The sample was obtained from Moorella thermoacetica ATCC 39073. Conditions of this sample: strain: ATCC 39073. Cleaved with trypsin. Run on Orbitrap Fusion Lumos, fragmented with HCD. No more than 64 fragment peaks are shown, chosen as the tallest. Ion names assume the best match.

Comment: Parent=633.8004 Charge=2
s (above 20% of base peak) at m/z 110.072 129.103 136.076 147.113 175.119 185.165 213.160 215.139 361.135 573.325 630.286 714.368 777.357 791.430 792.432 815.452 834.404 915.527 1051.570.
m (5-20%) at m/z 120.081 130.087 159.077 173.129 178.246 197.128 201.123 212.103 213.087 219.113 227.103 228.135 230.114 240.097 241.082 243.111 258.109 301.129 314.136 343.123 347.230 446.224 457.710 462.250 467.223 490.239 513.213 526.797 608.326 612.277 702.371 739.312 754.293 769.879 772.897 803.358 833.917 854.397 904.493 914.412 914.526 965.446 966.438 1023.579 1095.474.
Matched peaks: y1 +R 175.119, y3 +YE 467.223, y4 +Y 630.286, y5 +F 777.357, y6 +H 914.412, y6²⁺ 457.710, b4 490.239, y4-H2O 612.277, a2 197.128, H immonium 110.072, F immonium 120.081, Y immonium 136.076
Possible sequences:
- (pyro)-QLQHFYYER 99%
PTMs: cyclisation to pyroglutamate on the N-terminus
Calculated mass: 1265.5829 Da
Mass error: +2.6 ppm
Intensity explained: 19%
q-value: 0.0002
Measured neutral mass: 1265.586 Da